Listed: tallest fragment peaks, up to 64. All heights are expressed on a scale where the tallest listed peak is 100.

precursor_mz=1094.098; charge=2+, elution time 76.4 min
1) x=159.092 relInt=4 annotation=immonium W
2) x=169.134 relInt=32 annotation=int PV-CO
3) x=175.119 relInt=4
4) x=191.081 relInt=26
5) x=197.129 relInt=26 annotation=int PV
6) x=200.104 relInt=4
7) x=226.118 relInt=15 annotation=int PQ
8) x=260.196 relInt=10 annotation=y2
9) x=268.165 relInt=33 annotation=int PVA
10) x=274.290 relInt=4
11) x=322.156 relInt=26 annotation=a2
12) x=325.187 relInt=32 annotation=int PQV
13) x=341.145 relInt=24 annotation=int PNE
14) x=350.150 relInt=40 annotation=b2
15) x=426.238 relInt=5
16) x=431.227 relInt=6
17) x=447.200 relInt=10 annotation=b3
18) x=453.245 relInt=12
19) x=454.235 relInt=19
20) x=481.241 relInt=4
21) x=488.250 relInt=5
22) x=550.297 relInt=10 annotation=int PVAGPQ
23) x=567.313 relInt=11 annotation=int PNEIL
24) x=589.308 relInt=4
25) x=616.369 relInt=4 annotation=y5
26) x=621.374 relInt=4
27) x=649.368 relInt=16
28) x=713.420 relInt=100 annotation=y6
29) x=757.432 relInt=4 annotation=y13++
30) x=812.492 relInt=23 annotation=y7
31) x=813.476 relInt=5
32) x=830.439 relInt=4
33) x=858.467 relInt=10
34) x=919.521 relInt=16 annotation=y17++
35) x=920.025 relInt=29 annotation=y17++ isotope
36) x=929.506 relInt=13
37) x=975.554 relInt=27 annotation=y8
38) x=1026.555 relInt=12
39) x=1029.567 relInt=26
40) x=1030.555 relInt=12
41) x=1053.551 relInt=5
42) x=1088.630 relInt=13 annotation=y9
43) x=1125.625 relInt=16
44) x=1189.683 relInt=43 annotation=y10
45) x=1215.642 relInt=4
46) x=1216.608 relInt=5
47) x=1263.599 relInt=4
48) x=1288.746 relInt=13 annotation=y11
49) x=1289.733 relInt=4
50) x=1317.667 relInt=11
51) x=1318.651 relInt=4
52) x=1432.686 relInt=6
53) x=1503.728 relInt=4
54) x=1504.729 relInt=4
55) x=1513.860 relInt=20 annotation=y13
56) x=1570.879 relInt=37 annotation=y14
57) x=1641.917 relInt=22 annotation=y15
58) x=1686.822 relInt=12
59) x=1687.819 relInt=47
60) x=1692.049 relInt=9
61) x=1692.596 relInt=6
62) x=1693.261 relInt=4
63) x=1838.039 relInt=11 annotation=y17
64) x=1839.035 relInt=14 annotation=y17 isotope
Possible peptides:
  YWPVAGPQVTLYVPNEILK, almost certain, 99%
Calculated mass: 2186.1776 Da; Explained intensity: 66%; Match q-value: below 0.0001; From protein: Beta galactosidase, isoform A (Gal, Q9VMJ5); Protein positions: 610-628; Observed mass: 2186.181 Da; Residues whose order the peaks leave open: Y1-W2, P7-Q8, N15-I17, L18-K19

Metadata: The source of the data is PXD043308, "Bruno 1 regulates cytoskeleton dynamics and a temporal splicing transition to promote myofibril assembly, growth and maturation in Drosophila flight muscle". The sample was prepared from Drosophila melanogaster. Recorded for this sample: material: flight muscle. Proteolytic enzyme: trypsin. MS instrument: Q Exactive HF | fragmentation: HCD.